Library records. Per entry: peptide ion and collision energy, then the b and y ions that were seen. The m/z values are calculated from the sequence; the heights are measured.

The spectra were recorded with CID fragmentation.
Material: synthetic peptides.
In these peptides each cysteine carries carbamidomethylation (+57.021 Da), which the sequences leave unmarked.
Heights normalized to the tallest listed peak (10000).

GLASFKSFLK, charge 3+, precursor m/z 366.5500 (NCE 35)
m/z 171.113 intensidad 800 "b2"; m/z 428.750 intensidad 400 "y7(2+)"; m/z 464.269 intensidad 10000 "y8(2+)"

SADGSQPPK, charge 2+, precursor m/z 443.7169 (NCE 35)
m/z 147.113 intensidad 300 "y1"; m/z 159.076 intensidad 2700 "b2"; m/z 244.166 intensidad 700 "y2"; m/z 274.103 intensidad 1500 "b3";
m/z 278.658 intensidad 100 "y5(2+)"; m/z 331.125 intensidad 500 "b4"; m/z 341.218 intensidad 5498 "y3"; m/z 364.682 intensidad 1500 "y7(2+)";
m/z 400.201 intensidad 1000 "y8(2+)"; m/z 418.157 intensidad 600 "b5"; m/z 469.277 intensidad 800 "y4"; m/z 546.215 intensidad 1899 "b6";
m/z 556.309 intensidad 2900 "y5"; m/z 613.330 intensidad 2800 "y6"; m/z 643.268 intensidad 300 "b7"; m/z 728.357 intensidad 10000 "y7";
m/z 740.321 intensidad 300 "b8"

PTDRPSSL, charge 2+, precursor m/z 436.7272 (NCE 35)
m/z 132.102 intensidad 600 "y1"; m/z 199.108 intensidad 1899 "b2"; m/z 219.134 intensidad 900 "y2"; m/z 306.166 intensidad 700 "y3";
m/z 314.135 intensidad 1600 "b3"; m/z 327.664 intensidad 800 "b6(2+)"; m/z 371.180 intensidad 4600 "b7(2+)"; m/z 388.201 intensidad 200 "y7(2+)";
m/z 403.219 intensidad 2000 "y4"; m/z 470.236 intensidad 2700 "b4"; m/z 559.320 intensidad 2500 "y5"; m/z 567.289 intensidad 300 "b5";
m/z 654.321 intensidad 1400 "b6"; m/z 674.347 intensidad 10000 "y6"; m/z 741.353 intensidad 1700 "b7"; m/z 775.394 intensidad 8301 "y7"

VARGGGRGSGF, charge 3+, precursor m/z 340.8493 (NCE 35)
m/z 166.086 intensidad 800 "y1"; m/z 223.108 intensidad 200 "y2"; m/z 399.720 intensidad 800 "b9(2+)"; m/z 425.718 intensidad 500 "y9(2+)";
m/z 428.231 intensidad 10000 "b10(2+)"; m/z 461.236 intensidad 4600 "y10(2+)"

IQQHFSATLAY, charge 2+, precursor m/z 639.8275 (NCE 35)
m/z 182.081 intensidad 300 "y1"; m/z 242.150 intensidad 300 "b2"; m/z 253.118 intensidad 2400 "y2"; m/z 327.672 intensidad 200 "b5(2+)";
m/z 366.202 intensidad 500 "y3"; m/z 370.208 intensidad 100 "b3"; m/z 457.230 intensidad 1801 "b8(2+)"; m/z 467.250 intensidad 600 "y4";
m/z 507.267 intensidad 400 "b4"; m/z 513.772 intensidad 4399 "b9(2+)"; m/z 538.287 intensidad 300 "y5"; m/z 549.291 intensidad 10000 "b10(2+)";
m/z 583.285 intensidad 100 "y10(2+)"; m/z 625.319 intensidad 300 "y6"; m/z 654.336 intensidad 500 "b5"; m/z 741.368 intensidad 500 "b6";
m/z 772.388 intensidad 200 "y7"; m/z 812.405 intensidad 1100 "b7"; m/z 909.446 intensidad 100 "y8"; m/z 913.453 intensidad 2000 "b8";
m/z 1026.537 intensidad 3899 "b9"; m/z 1037.505 intensidad 500 "y9"; m/z 1097.574 intensidad 1600 "b10"

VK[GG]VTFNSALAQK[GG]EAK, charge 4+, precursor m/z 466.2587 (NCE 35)
m/z 147.113 intensidad 400 "y1"; m/z 171.610 intensidad 200 "b2(2+)"; m/z 218.150 intensidad 1100 "y2"; m/z 221.145 intensidad 400 "b3(2+)";
m/z 239.801 intensidad 100 "y5(3+)"; m/z 263.480 intensidad 200 "y6(3+)"; m/z 271.668 intensidad 1600 "b4(2+)"; m/z 295.169 intensidad 400 "y4(2+)";
m/z 301.175 intensidad 200 "y7(3+)"; m/z 324.854 intensidad 400 "y8(3+)"; m/z 342.214 intensidad 1600 "b2"; m/z 345.203 intensidad 2700 "b5(2+)";
m/z 347.193 intensidad 500 "y3"; m/z 353.865 intensidad 1200 "y9(3+)"; m/z 359.198 intensidad 500 "y5(2+)"; m/z 391.879 intensidad 3601 "y10(3+)";
m/z 394.717 intensidad 3101 "y6(2+)"; m/z 402.224 intensidad 2900 "b6(2+)"; m/z 440.902 intensidad 1400 "y11(3+)"; m/z 441.282 intensidad 1899 "b3";
m/z 445.740 intensidad 3201 "b7(2+)"; m/z 451.259 intensidad 5298 "y7(2+)"; m/z 474.584 intensidad 600 "y12(3+)"; m/z 481.259 intensidad 400 "b8(2+)";
m/z 486.777 intensidad 3899 "y8(2+)"; m/z 505.947 intensidad 400 "b12(3+)"; m/z 507.607 intensidad 3101 "y13(3+)"; m/z 530.293 intensidad 10000 "y9(2+)";
m/z 537.801 intensidad 1000 "b9(2+)"; m/z 542.330 intensidad 2600 "b4"; m/z 548.962 intensidad 800 "b13(3+)"; m/z 572.641 intensidad 1100 "b14(3+)";
m/z 573.319 intensidad 600 "b10(2+)"; m/z 587.315 intensidad 6899 "y10(2+)"; m/z 588.320 intensidad 5698 "y14(3+)"; m/z 589.330 intensidad 1400 "y4";
m/z 637.349 intensidad 300 "b11(2+)"; m/z 660.849 intensidad 2700 "y11(2+)"; m/z 689.398 intensidad 1899 "b5"; m/z 711.373 intensidad 1100 "y12(2+)";
m/z 717.389 intensidad 500 "y5"; m/z 758.418 intensidad 100 "b12(2+)"; m/z 760.907 intensidad 300 "y13(2+)"; m/z 788.426 intensidad 400 "y6";
m/z 803.441 intensidad 400 "b6"

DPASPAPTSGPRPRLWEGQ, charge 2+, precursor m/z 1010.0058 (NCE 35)
m/z 868.447 intensidad 300 "y16(2+)"; m/z 903.966 intensidad 500 "y17(2+)"; m/z 908.460 intensidad 100 "b17(2+)"; m/z 936.971 intensidad 100 "b18(2+)";
m/z 952.492 intensidad 10000 "y18(2+)"

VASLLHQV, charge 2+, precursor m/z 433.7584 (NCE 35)
m/z 171.113 intensidad 3022 "b2"; m/z 258.145 intensidad 698 "b3"; m/z 348.706 intensidad 930 "y6(2+)"; m/z 371.229 intensidad 930 "b4";
m/z 375.219 intensidad 1163 "b7(2+)"; m/z 383.204 intensidad 1628 "y3"; m/z 384.224 intensidad 465 "y7(2+)"; m/z 484.313 intensidad 698 "b5";
m/z 496.288 intensidad 3489 "y4"; m/z 609.372 intensidad 1163 "y5"; m/z 621.372 intensidad 465 "b6"; m/z 696.404 intensidad 10000 "y6";
m/z 749.430 intensidad 698 "b7"; m/z 767.441 intensidad 698 "y7"

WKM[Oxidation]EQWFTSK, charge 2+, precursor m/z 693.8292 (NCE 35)
m/z 234.145 intensidad 588 "y2"; m/z 315.182 intensidad 1617 "b2"; m/z 335.193 intensidad 1323 "y3"; m/z 398.703 intensidad 588 "y6(2+)";
m/z 462.217 intensidad 588 "b3"; m/z 482.261 intensidad 1765 "y4"; m/z 536.742 intensidad 294 "y8(2+)"; m/z 577.260 intensidad 147 "b8(2+)";
m/z 591.260 intensidad 1030 "b4"; m/z 600.790 intensidad 4119 "y9(2+)"; m/z 620.776 intensidad 441 "b9(2+)"; m/z 668.340 intensidad 2646 "y5";
m/z 719.318 intensidad 588 "b5"; m/z 796.399 intensidad 1617 "y6"; m/z 905.397 intensidad 883 "b6"; m/z 925.441 intensidad 3381 "y7";
m/z 1052.466 intensidad 1323 "b7"; m/z 1072.477 intensidad 10000 "y8"; m/z 1153.514 intensidad 883 "b8"; m/z 1200.572 intensidad 294 "y9";
m/z 1240.546 intensidad 588 "b9"

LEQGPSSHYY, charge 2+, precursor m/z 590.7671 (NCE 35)
m/z 182.081 intensidad 800 "y1"; m/z 243.134 intensidad 3999 "b2"; m/z 328.637 intensidad 100 "y5(2+)"; m/z 345.145 intensidad 1000 "y2";
m/z 371.193 intensidad 2400 "b3"; m/z 377.164 intensidad 600 "y6(2+)"; m/z 418.698 intensidad 400 "b8(2+)"; m/z 428.214 intensidad 1600 "b4";
m/z 469.704 intensidad 10000 "y8(2+)"; m/z 482.203 intensidad 1200 "y3"; m/z 500.230 intensidad 2800 "b9(2+)"; m/z 525.267 intensidad 700 "b5";
m/z 534.225 intensidad 900 "y9(2+)"; m/z 569.235 intensidad 1899 "y4"; m/z 612.299 intensidad 300 "b6"; m/z 656.267 intensidad 600 "y5";
m/z 699.331 intensidad 200 "b7"; m/z 753.320 intensidad 4800 "y6"; m/z 810.342 intensidad 8999 "y7"; m/z 836.390 intensidad 1000 "b8";
m/z 938.400 intensidad 5801 "y8"; m/z 999.453 intensidad 800 "b9"; m/z 1067.443 intensidad 300 "y9"

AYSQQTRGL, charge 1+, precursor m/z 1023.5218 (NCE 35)
m/z 345.224 intensidad 196 "y3"; m/z 446.272 intensidad 784 "y4"; m/z 450.198 intensidad 588 "b4"; m/z 574.331 intensidad 784 "y5";
m/z 578.257 intensidad 1372 "b5"; m/z 679.305 intensidad 784 "b6"; m/z 702.389 intensidad 980 "y6"; m/z 789.421 intensidad 1765 "y7";
m/z 835.406 intensidad 10000 "b7"; m/z 892.427 intensidad 2157 "b8"; m/z 952.485 intensidad 392 "y8"

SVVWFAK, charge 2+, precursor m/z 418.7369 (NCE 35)
m/z 187.108 intensidad 3201 "b2"; m/z 286.176 intensidad 600 "b3"; m/z 325.687 intensidad 700 "y5(2+)"; m/z 365.218 intensidad 200 "y3";
m/z 551.298 intensidad 1400 "y4"; m/z 650.366 intensidad 10000 "y5"; m/z 690.361 intensidad 100 "b6"

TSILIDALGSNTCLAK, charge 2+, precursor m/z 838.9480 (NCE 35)
m/z 331.234 intensidad 300 "y3"; m/z 415.255 intensidad 700 "b4"; m/z 491.265 intensidad 1600 "y4"; m/z 528.339 intensidad 600 "b5";
m/z 592.312 intensidad 900 "y5"; m/z 643.366 intensidad 300 "b6"; m/z 688.366 intensidad 500 "y13(2+)"; m/z 706.355 intensidad 2000 "y6";
m/z 714.403 intensidad 1801 "b7"; m/z 744.908 intensidad 300 "y14(2+)"; m/z 788.424 intensidad 100 "y15(2+)"; m/z 793.387 intensidad 3899 "y7";
m/z 827.487 intensidad 3401 "b8"; m/z 850.409 intensidad 10000 "y8"; m/z 884.509 intensidad 1100 "b9"; m/z 963.493 intensidad 2400 "y9";
m/z 971.541 intensidad 800 "b10"; m/z 1034.530 intensidad 1200 "y10"; m/z 1085.584 intensidad 400 "b11"; m/z 1149.557 intensidad 3401 "y11";
m/z 1186.631 intensidad 1200 "b12"; m/z 1262.641 intensidad 1100 "y12"; m/z 1346.662 intensidad 400 "b13"; m/z 1375.725 intensidad 200 "y13";
m/z 1459.746 intensidad 1400 "b14"; m/z 1530.783 intensidad 1500 "b15"